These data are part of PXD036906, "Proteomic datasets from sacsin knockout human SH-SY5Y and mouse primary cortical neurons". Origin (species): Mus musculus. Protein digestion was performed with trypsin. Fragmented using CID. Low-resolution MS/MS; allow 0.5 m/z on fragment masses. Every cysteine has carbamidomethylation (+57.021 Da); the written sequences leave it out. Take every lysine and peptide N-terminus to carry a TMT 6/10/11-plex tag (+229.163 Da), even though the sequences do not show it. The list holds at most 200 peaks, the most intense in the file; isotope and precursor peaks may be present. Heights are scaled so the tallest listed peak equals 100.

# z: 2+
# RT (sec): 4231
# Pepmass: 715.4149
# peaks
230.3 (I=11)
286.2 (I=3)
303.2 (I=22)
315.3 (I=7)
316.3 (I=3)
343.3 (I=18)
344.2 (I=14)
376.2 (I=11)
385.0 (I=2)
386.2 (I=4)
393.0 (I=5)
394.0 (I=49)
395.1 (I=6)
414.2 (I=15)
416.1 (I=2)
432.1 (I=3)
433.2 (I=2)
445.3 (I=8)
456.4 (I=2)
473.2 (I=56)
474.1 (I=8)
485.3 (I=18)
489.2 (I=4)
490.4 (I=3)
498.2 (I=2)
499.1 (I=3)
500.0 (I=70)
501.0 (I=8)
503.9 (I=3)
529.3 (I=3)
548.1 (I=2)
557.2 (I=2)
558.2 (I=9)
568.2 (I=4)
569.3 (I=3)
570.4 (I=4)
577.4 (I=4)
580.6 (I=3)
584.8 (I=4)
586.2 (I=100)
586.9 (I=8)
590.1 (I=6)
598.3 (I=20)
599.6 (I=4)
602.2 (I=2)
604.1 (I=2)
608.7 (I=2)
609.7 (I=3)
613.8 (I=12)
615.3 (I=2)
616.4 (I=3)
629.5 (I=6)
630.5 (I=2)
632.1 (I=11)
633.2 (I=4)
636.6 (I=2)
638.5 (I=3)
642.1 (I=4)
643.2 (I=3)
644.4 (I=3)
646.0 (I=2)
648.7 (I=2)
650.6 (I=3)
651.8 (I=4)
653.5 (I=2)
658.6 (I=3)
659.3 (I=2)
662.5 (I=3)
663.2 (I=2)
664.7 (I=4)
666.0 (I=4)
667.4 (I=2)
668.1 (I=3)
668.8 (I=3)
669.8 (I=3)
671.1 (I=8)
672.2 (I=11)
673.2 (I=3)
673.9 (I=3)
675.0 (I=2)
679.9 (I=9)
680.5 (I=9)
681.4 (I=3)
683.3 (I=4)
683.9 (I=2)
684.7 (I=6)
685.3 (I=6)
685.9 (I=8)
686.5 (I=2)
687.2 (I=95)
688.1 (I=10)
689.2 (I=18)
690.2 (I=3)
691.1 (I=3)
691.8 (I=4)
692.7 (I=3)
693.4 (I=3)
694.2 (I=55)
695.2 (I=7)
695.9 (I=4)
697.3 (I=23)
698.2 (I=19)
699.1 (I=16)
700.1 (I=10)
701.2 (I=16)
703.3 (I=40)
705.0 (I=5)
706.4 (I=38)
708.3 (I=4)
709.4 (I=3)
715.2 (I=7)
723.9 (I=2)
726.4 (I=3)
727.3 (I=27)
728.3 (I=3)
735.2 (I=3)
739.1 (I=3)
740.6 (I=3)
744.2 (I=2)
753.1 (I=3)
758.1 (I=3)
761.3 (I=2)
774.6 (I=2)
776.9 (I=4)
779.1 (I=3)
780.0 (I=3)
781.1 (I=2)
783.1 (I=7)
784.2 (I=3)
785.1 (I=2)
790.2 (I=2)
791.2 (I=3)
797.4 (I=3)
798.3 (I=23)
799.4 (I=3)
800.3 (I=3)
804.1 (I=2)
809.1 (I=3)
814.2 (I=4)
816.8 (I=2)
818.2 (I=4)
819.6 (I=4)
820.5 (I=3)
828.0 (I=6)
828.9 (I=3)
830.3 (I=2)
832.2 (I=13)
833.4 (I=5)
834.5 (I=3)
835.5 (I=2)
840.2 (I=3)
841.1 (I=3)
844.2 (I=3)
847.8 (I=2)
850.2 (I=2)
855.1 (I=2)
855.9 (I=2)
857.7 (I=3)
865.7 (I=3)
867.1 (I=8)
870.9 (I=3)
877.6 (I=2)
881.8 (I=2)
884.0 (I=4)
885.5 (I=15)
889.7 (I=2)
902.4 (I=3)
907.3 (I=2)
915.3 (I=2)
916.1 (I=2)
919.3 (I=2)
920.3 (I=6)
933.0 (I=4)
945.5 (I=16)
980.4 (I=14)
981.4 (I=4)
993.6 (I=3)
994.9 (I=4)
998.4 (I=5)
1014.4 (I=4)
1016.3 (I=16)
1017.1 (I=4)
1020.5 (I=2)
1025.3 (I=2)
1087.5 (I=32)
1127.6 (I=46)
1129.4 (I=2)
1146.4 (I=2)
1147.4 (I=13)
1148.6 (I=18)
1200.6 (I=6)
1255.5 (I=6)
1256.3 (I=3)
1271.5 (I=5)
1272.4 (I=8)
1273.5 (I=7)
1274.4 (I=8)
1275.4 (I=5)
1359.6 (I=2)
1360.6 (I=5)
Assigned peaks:
303.2 → y2
432.1 → y3
632.1 → y5
703.3 → y6
832.2 → y7
945.5 → y8
473.2 → y8^2
1016.3 → y9
1087.5 → y10
343.3 → b1
414.2 → b2
485.3 → b3
598.3 → b4
727.3 → b5
798.3 → b6
885.5 → b7
1127.6 → b9
386.2 → a2
706.4 → precursor-18^2
633.2 → y5 13C
728.3 → b5 13C
799.4 → b6 13C
1017.1 → y9 13C
Shortlist:
#1 LAALEASIEQR - 99%
Modified residues: only the fixed ones | Elemental formula: C59[13C]4H109N16[15N]O20 | Error: +0.9 ppm | Explained intensity: 28% | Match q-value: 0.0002 | Organism: Mus musculus